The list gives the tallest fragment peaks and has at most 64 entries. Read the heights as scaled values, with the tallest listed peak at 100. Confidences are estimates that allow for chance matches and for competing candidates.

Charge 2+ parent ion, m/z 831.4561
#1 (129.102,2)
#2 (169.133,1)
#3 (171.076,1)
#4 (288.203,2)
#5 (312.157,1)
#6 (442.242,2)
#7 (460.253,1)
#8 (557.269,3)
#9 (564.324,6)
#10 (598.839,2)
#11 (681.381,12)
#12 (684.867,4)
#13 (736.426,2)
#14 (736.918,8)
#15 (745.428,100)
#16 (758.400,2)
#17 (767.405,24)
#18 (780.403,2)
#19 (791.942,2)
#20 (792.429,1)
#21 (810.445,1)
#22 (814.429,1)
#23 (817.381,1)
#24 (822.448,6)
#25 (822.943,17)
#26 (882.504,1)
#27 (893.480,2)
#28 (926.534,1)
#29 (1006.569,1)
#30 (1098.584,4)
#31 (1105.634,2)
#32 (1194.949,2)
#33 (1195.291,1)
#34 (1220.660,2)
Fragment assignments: 564.32 [y4], 780.40 [y6 +SE], 893.48 [y7 +L], 1006.57 [y8 +L], 1105.63 [y9 +V], 1220.66 [y10 +D], 745.43 [y12++ +LR], 442.24 [b4], 557.27 [b5 +D], 882.50 [b8 +VLL], 1098.58 [b10 +SE], 684.87 [b12++ +NR], 758.40 [b13++ +F], 129.10 [y1-H2O], 736.43 [y12-H2O++], 736.92 [y12-NH3++], 822.45 [prec-H2O++], 822.94 [prec-NH3++]
Potential peptides: {"GDLRDVLLSENRFK": "very strong, 99%"}
Modified residues: none
Elemental formula: C72H120N22O23
Theoretical neutral mass: 1660.8897 Da
Precursor error: +4.8 ppm
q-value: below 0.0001
From protein: Pyruvate flavodoxin/ferredoxin oxidoreductase domain protein (Amuc_0799, B2UQ98)
Observed mass: 1660.898 Da

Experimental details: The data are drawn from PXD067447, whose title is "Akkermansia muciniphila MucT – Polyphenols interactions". The sample was sourced from Akkermansia muciniphila ATCC BAA-835. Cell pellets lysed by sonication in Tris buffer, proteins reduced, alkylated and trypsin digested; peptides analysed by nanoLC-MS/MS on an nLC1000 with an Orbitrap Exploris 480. The sample: strain: MucT (ATCC BAA-835); material: cells; medium: basal medium; treatment: vehicle control; time: 12 h. The sample was digested using trypsin. Fragmentation: HCD; instrument: Orbitrap Exploris 480.